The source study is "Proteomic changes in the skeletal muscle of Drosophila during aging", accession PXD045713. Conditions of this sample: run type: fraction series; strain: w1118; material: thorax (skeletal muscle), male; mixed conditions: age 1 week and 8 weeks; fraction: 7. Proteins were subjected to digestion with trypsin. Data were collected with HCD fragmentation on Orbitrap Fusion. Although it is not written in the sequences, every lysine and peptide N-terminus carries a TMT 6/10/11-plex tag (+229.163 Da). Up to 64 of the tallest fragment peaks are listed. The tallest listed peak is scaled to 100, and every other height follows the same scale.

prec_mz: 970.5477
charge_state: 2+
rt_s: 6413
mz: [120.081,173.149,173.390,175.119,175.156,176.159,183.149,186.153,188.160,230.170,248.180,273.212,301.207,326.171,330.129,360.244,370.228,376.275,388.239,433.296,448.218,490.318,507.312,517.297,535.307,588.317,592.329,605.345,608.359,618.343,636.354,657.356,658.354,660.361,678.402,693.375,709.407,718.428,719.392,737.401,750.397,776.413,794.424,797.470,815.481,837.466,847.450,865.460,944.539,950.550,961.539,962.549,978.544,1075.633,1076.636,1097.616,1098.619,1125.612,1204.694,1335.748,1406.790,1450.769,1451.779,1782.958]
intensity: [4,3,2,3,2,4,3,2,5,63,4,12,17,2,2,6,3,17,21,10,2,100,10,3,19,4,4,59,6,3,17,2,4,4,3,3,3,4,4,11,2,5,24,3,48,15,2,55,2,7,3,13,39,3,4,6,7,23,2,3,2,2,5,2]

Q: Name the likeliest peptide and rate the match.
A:
1. ASFTTGALFPIDGGK (confidence 99%)

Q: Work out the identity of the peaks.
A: [(120.081, "imm F"), (230.170, "intact tag"), (273.212, "a(1)+"), (301.207, "b(1)+"), (326.171, "int(PID)"), (360.244, "a(2)+"), (370.228, "b(2)-H2O+"), (376.275, "y(1)+"), (388.239, "b(2)+"), (433.296, "y(2)+"), (490.318, "y(3)+"), (507.312, "a(3)+"), (517.297, "b(3)-H2O+"), (535.307, "b(3)+"), (588.317, "y(4)-NH3+"), (605.345, "y(4)+"), (608.359, "a(4)+"), (618.343, "b(4)-H2O+"), (636.354, "b(4)+"), (709.407, "a(5)+"), (718.428, "y(5)+"), (719.392, "b(5)-H2O+"), (737.401, "b(5)+"), (776.413, "b(6)-H2O+"), (794.424, "b(6)+"), (797.470, "y(6)-H2O+"), (815.481, "y(6)+"), (837.466, "a(7)+"), (847.450, "b(7)-H2O+"), (865.460, "b(7)+"), (944.539, "y(7)-H2O+"), (950.550, "a(8)+"), (961.539, "precursor-H2O++"), (962.549, "y(7)+"), (978.544, "b(8)+"), (1075.633, "y(8)+"), (1076.636, "y(8)+ 13C"), (1097.616, "a(9)+"), (1098.619, "a(9)+ 13C"), (1125.612, "b(9)+"), (1335.748, "b(11)+"), (1450.769, "b(12)+")]

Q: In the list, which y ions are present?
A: y1, y2, y3, y4, y5, y6, y7 and y8.

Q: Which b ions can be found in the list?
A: b1, b2, b3, b4, b5, b6, b7, b8, b9, b11 and b12.

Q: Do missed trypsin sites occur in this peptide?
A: Missed cleavages: none.